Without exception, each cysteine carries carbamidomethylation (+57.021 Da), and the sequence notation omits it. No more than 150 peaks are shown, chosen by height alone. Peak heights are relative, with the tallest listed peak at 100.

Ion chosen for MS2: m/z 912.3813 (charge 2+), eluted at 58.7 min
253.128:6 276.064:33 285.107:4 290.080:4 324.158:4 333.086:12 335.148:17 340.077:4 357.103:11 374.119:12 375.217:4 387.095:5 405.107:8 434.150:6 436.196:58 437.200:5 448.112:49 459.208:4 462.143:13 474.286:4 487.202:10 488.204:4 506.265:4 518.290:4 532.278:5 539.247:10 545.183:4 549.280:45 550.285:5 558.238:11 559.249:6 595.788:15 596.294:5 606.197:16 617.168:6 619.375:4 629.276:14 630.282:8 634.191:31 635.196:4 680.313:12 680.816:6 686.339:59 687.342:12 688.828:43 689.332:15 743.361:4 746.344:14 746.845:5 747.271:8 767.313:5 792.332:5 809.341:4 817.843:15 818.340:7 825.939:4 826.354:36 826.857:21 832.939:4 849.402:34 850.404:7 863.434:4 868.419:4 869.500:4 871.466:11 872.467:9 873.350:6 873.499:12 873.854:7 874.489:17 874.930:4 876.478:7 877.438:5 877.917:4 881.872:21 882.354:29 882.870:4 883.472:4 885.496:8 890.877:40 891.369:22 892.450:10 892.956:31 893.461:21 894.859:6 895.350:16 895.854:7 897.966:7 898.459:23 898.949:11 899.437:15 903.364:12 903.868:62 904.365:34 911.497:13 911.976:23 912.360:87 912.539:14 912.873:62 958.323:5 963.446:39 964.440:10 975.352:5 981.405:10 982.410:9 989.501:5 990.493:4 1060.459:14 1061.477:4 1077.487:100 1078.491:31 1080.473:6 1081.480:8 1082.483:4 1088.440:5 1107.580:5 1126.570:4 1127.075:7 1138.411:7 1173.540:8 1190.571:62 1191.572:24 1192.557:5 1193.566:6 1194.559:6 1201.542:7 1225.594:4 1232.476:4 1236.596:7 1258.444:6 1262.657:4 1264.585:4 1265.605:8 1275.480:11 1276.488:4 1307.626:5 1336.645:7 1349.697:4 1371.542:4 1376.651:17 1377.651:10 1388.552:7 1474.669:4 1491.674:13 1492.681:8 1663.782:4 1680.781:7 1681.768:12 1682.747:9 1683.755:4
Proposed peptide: [Carbamyl]-ECDWLNNYHLTCR, probability 99%
Chemical formula: C76H110N24O25S2
Calculated mass: 1822.7515 Da
Mass error: -1.9 ppm
Intensity explained: 53%
Protein: Xaa-Pro aminopeptidase 1 (XPNPEP1, Q9NQW7)
Species: Homo sapiens
Measured neutral mass: 1822.748 Da
Order not fixed by the main ion series: C12-R13
Identified fragments: y8+ = 1077.49 | y9+ = 1190.57 | precursor-NH3++ = 903.87 | y5+ = 686.34 | y3+ = 436.20 | b3+ = 448.11 | y4+ = 549.28 | y10++ = 688.83 | y7+ = 963.45 | y12++ = 826.35 | precursor-NH3++ iso1 = 904.37 | y6+ = 849.40 | int CD = 276.06 | y8+ iso1 = 1078.49 | b4+ = 634.19 | y9+ iso1 = 1191.57 | y12++ iso1 = 826.86 | y10+ = 1376.65 | y2+ = 335.15 | a4+ = 606.20 | y12-NH3++ = 817.84 | y10++ iso1 = 689.33 | y9++ = 595.79 | y8-NH3+ = 1060.46 | y11++ = 746.34 | int CDW = 462.14 | y11+ = 1491.67 | y10-NH3++ = 680.31 | b2+ = 333.09 | y5+ iso1 = 687.34 | b9+ = 1275.48 | y7+ iso1 = 964.44 | y8++ = 539.25 | y10+ iso1 = 1377.65 | y9-NH3+ = 1173.54 | b5+ = 747.27 | y11+ iso1 = 1492.68 | y6+ iso1 = 850.40 | y12-NH3++ iso1 = 818.34 | b9-NH3+ = 1258.44 | y10-NH3++ iso1 = 680.82 | y3+ iso1 = 437.20 | y4+ iso1 = 550.29 | y11++ iso1 = 746.85 | y9++ iso1 = 596.29 | b7+ = 975.35 | b9+ iso1 = 1276.49 | b4+ iso1 = 635.20 | b10-NH3+ = 1371.54

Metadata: The specimen is from Homo sapiens. Sample conditions: strain: BT-474; material: cultured breast cancer cells; extract: full proteome, hydrophilic strong anion exchange fractionation; fraction: 21. Proteins were digested with trypsin. Fragmentation type: HCD.